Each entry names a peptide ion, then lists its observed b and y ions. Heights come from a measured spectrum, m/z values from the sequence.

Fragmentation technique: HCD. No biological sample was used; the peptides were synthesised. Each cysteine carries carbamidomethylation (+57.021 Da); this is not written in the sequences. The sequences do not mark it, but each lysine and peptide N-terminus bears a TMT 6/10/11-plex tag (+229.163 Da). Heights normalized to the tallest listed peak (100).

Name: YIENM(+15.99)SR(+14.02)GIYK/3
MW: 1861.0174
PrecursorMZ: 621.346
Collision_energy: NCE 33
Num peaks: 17
270.1732 4 y2(2+)
376.2757 28 y1
393.2336 40 b1
440.2843 25 y5(2+)
483.8003 31 y6(2+)
506.3176 22 b2
539.3391 95 y2
577.2973 22 b7(2+)
605.8080 11 b8(2+)
614.3395 44 y8(2+)
635.3602 59 b3
652.4232 26 y3
678.8608 18 y9(2+)
709.4446 100 y4
735.4028 29 y10(2+)
749.4031 22 b4
896.4385 8 b5

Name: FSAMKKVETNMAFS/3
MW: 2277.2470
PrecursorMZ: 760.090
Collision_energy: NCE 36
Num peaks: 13
253.1183 76 y2
377.2386 29 b1
464.2707 14 b2
512.3067 10 b5(2+)
535.3077 10 b3
690.9357 24 b6(2+)
740.4698 19 b7(2+)
804.9911 33 b8(2+)
855.5150 14 b9(2+)
912.5364 100 b10(2+)
951.5151 10 y13(2+)
978.0567 48 b11(2+)
1013.5753 43 b12(2+)

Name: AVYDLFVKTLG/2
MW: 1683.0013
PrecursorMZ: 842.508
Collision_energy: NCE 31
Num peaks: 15
301.2073 65 b1
400.2757 64 b2
563.3391 22 b3
647.4290 38 y4
678.3660 100 b4
697.9260 69 b8(2+)
746.4974 20 y5
748.4499 78 b9(2+)
791.4501 31 b5
804.9919 82 b10(2+)
893.5658 21 y6
938.5185 27 b6
1006.6498 45 y7
1037.5869 15 b7
1284.7401 21 y9

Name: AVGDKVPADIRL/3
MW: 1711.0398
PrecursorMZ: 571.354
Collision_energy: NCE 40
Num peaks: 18
132.1019 1 y1
288.2030 84 y2
301.2073 17 b1
400.2757 8 b2
401.2871 100 y3
457.2972 1 b3
465.2946 17 b5(2+)
514.8289 22 b6(2+)
516.3140 1 y4
563.3552 1 b7(2+)
570.8687 4 y8(2+)
598.8738 4 b8(2+)
656.3873 43 b9(2+)
656.8929 64 y10(2+)
684.4039 5 y6
706.4271 1 y11(2+)
712.9293 2 b10(2+)
783.4723 1 y7

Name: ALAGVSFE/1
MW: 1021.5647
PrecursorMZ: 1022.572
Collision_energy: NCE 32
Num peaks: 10
295.1288 3 y2
301.2073 46 b1
382.1609 2 y3
414.2914 65 b2
485.3285 59 b3
542.3500 100 b4
641.4184 75 b5
722.3719 2 y7
728.4504 44 b6
875.5188 10 b7

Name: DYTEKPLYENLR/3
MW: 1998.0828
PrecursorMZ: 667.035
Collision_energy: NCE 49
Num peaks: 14
175.1190 90 y1
288.2030 15 y2
345.1971 100 b1
402.2459 18 y3
508.2605 27 b2
531.2885 5 y4
548.3080 22 b5(2+)
596.8344 3 b6(2+)
609.3082 16 b3
631.3770 2 y8(2+)
694.3519 7 y5
738.3508 20 b4
807.4359 3 y6
904.4887 7 y7

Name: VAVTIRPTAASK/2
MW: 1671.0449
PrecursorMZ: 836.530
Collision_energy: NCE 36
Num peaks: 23
329.2386 64 b1
376.2757 56 y1
400.2757 68 b2
435.2921 6 b6(2+)
463.3078 26 y2
480.2954 7 y7(2+)
499.3441 56 b3
534.3448 18 y3
536.8375 10 y8(2+)
569.8609 5 b9(2+)
587.3613 12 y9(2+)
600.3918 48 b4
605.3820 13 y4
636.8955 7 y10(2+)
648.8955 5 b11(2+)
672.4141 11 y11(2+)
713.4759 25 b5
803.4824 100 y6
869.5770 31 b6
959.5836 8 y7
1173.7153 12 y9
1272.7837 7 y10
1343.8208 24 y11

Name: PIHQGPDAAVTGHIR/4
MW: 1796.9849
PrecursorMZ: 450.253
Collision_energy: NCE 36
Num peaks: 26
175.1190 31 y1
213.1346 13 y3(2+)
241.6453 7 y4(2+)
288.2030 13 y2
289.1866 5 b3(2+)
292.1692 9 y5(2+)
341.7034 1 y6(2+)
346.1893 1 y10(3+)
353.2159 17 b4(2+)
381.7266 22 b5(2+)
425.2619 10 y3
430.2530 4 b6(2+)
440.3070 35 b2
482.2834 37 y4
487.7665 100 b7(2+)
523.2850 66 b8(2+)
547.2911 2 y11(2+)
558.8036 27 b9(2+)
577.3660 27 b3
583.3311 63 y5
682.3995 12 y6
705.4245 8 b4
753.4366 6 y7
762.4460 4 b5
824.4737 3 y8
939.5007 3 y9

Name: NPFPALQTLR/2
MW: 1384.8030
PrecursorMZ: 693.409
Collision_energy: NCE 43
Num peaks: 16
175.1190 50 y1
288.2030 10 y2
344.2131 100 b1
389.2507 5 y3
399.7452 1 y7(2+)
441.2659 16 b2
517.3093 5 y4
588.3343 28 b3
630.3933 3 y5
701.4304 3 y6
756.4242 19 b5
798.4832 17 y7
869.5082 4 b6
945.5516 1 y8
997.5668 1 b7
1042.6044 7 y9

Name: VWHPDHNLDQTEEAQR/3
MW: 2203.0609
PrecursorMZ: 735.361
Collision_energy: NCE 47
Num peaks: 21
175.1190 38 y1
303.1775 6 y2
326.6920 6 b3(2+)
329.2386 100 b1
374.2146 18 y3
375.2184 3 b4(2+)
432.7319 13 b5(2+)
501.2614 4 b6(2+)
503.2572 13 y4
515.3179 57 b2
558.2828 5 b7(2+)
632.2998 4 y5
652.3768 29 b3
672.3383 2 b9(2+)
733.3475 4 y6
845.3824 2 y14(2+)
861.4061 10 y7
864.4565 6 b5
976.4330 5 y8
1089.5171 4 y9
1203.5601 2 y10

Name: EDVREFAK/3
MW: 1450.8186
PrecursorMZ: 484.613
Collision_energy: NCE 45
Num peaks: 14
359.2128 30 b1
365.2083 6 b4(2+)
376.2757 28 y1
429.7296 3 b5(2+)
440.2661 3 y5(2+)
447.3128 34 y2
474.2397 100 b2
489.8003 21 y6(2+)
503.2638 1 b6(2+)
547.3138 3 y7(2+)
573.3082 14 b3
594.3813 16 y3
723.4238 12 y4
1076.5574 1 b7

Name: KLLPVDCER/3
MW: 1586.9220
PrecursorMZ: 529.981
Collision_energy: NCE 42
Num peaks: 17
175.1190 100 y1
294.2177 81 b1(2+)
304.1616 7 y2
350.7597 68 b2(2+)
407.3018 77 b3(2+)
464.1922 78 y3
505.3623 5 b5(2+)
562.8758 29 b6(2+)
579.2191 11 y4
587.4281 18 b1
678.2875 11 y5
700.5121 10 b2
707.4124 3 b8(2+)
775.3403 65 y6
813.5963 5 b3
888.4244 8 y7
1001.5084 11 y8

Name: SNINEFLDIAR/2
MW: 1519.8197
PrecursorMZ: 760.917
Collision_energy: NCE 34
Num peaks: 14
175.1190 77 y1
246.1561 8 y2
317.2022 15 b1
359.2401 100 y3
431.2452 15 b2
544.3292 15 b3
658.3721 15 b4
734.4196 23 y6
787.4147 46 b5
934.4832 23 b6
977.5051 15 y8
1162.5941 69 b8
1275.6782 8 b9
1346.7153 8 b10